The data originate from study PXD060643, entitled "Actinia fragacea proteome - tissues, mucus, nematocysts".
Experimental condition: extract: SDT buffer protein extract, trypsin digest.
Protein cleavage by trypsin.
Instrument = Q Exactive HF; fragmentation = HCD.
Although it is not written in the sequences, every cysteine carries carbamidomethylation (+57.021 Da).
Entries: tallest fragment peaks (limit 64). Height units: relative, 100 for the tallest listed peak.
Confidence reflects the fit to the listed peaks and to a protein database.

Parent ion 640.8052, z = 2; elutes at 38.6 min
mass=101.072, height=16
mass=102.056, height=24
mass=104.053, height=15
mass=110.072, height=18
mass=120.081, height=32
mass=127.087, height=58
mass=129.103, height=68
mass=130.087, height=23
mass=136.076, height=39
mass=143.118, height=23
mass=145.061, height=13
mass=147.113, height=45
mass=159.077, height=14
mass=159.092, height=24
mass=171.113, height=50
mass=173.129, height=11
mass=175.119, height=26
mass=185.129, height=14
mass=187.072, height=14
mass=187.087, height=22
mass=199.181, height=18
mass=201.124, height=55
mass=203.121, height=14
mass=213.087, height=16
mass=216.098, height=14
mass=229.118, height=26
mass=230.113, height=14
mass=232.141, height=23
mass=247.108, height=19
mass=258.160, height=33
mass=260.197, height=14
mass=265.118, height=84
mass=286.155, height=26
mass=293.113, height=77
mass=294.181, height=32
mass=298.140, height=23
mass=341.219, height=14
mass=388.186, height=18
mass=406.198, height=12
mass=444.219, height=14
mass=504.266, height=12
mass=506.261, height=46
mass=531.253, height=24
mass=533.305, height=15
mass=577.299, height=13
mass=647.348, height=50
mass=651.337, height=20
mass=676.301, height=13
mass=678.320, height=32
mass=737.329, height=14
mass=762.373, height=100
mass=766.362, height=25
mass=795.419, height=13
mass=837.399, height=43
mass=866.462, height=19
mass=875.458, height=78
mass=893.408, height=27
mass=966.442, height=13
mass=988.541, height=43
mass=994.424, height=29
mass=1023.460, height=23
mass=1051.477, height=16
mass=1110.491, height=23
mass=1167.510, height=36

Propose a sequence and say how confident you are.
LGSGEADFDEIK [99%]

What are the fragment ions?
m/z 102.056: E immonium
m/z 120.081: F immonium
m/z 129.103: y1-H2O
m/z 130.087: y1-NH3
m/z 143.118: a2
m/z 147.113: y1
m/z 171.113: b2
m/z 260.197: y2
m/z 504.266: y4
m/z 651.337: y5
m/z 766.362: y6
m/z 837.399: y7
m/z 966.442: y8
m/z 1023.460: y9
m/z 1110.491: y10
m/z 1167.510: y11